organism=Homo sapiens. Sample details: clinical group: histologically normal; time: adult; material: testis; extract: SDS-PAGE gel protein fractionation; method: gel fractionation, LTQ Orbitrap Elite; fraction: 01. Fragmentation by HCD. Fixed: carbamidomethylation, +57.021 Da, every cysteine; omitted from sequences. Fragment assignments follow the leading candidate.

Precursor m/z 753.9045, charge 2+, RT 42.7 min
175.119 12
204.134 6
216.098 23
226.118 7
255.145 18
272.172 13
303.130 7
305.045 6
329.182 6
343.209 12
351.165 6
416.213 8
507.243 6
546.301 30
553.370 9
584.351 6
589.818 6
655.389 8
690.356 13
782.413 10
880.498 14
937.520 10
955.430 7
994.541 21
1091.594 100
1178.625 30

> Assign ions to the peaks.
y_1 +R (175.12) | y_2 +P (272.17) | y_3 +A (343.21) | y_5 +QI (584.35) | y_6 +A (655.39) | y_8 +PQ (880.50) | y_9 +G (937.52) | y_10 +G (994.54) | y_11 +P (1091.59) | y_11^2+ (546.30) | y_12 +S (1178.63) | y_12^2+ (589.82) | b_3 +SGA (216.10) | b_4 +L (329.18) | b_5 +S (416.21) | y_2-NH3 (255.15) | int PQ (226.12)

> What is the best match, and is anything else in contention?
#1 SGALSPGGPQAQIAPR	0.99